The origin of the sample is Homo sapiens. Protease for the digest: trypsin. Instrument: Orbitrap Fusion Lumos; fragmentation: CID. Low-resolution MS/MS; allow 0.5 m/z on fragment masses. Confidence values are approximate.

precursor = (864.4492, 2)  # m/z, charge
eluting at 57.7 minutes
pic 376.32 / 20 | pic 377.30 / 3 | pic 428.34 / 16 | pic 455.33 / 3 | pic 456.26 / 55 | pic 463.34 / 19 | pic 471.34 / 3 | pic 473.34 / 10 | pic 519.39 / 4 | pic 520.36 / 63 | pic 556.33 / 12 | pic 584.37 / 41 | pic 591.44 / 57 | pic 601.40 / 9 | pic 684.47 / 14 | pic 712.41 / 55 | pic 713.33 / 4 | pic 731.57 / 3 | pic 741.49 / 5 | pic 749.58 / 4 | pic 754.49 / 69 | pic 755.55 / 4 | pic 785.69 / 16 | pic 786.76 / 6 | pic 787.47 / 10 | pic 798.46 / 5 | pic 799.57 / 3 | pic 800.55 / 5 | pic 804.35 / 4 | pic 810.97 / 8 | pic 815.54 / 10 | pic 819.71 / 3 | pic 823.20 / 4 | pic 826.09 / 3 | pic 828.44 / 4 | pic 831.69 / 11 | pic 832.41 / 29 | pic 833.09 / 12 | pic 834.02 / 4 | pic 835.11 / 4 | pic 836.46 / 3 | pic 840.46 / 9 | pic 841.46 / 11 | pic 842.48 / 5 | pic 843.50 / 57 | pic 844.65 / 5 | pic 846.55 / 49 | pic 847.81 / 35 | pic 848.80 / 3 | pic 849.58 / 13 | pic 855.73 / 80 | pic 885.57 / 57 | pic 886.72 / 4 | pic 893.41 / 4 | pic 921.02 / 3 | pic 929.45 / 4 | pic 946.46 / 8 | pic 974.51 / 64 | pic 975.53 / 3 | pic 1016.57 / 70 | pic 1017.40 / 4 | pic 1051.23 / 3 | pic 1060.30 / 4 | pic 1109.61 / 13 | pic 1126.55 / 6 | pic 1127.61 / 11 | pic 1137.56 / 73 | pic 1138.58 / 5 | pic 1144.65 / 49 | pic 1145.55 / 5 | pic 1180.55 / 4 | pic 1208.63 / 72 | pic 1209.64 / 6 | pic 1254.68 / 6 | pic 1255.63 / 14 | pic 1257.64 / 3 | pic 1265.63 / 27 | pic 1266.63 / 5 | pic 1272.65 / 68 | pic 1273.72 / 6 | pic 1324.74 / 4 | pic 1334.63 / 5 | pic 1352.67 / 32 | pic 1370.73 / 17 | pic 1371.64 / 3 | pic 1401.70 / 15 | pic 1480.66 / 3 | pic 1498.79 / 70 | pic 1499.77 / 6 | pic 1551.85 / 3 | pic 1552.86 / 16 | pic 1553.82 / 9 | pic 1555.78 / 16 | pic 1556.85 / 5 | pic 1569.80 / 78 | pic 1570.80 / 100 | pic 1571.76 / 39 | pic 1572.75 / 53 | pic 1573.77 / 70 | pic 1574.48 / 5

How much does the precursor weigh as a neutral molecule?
The neutral mass is 1726.884 Da, from (m/z − 1.00728) × 2.

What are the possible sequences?
[+229.1629]-PEQQMMYAGSK[+229.1629] [99%]

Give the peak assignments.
{"376.32": "y1", "377.30": "y1+i", "428.34": "a2", "456.26": "b2", "463.34": "y2", "520.36": "y3", "556.33": "a3", "584.37": "b3", "591.44": "y4", "684.47": "a4", "712.41": "b4", "713.33": "b4+i", "754.49": "y5", "755.55": "y5+i", "843.50": "b5", "844.65": "b5+i", "855.73": "precursor-H2O^2", "885.57": "y6", "886.72": "y6+i", "974.51": "b6", "975.53": "b6+i", "1016.57": "y7", "1017.40": "y7+i", "1109.61": "a7", "1126.55": "y8-H2O", "1127.61": "y8-NH3", "1137.56": "b7", "1138.58": "b7+i", "1144.65": "y8", "1145.55": "y8+i", "1208.63": "b8", "1209.64": "b8+i", "1254.68": "y9-H2O", "1255.63": "y9-NH3", "1265.63": "b9", "1266.63": "b9+i", "1272.65": "y9", "1273.72": "y9+i", "1324.74": "a10", "1334.63": "b10-H2O", "1352.67": "b10", "1401.70": "y10"}